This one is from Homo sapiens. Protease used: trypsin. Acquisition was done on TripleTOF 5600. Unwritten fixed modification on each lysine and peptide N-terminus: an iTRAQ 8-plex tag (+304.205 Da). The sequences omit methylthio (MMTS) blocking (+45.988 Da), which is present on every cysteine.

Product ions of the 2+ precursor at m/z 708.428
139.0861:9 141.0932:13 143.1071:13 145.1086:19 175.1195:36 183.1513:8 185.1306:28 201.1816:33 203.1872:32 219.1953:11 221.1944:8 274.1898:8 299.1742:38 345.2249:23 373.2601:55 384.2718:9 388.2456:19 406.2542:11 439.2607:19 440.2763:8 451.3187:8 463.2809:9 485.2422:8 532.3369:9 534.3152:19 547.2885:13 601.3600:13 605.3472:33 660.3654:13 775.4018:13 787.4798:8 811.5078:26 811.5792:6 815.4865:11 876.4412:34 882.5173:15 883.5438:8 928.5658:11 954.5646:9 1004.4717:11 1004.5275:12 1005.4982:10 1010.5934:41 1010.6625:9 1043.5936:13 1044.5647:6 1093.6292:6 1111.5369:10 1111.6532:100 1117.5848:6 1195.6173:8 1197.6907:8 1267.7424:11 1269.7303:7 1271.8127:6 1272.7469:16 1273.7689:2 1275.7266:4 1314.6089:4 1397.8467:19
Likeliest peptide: TGAAPIIDVVR
Estimated probability: 0.99
PTMs: only the fixed ones; Monoisotopic mass: 1414.8451 Da; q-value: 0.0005; Protein's organism: Homo sapiens; Neutral mass: 1414.841 Da; Residues whose order the peaks leave open: P5-I6
Fragment ions:
175.1195 → y1
274.1898 → y2
373.2601 → y3
601.3600 → y5
811.5078 → y7
882.5173 → y8
1010.5934 → y10
406.2542 → b1
463.2809 → b2
534.3152 → b3
605.3472 → b4
815.4865 → b6
928.5658 → b7
1043.5936 → b8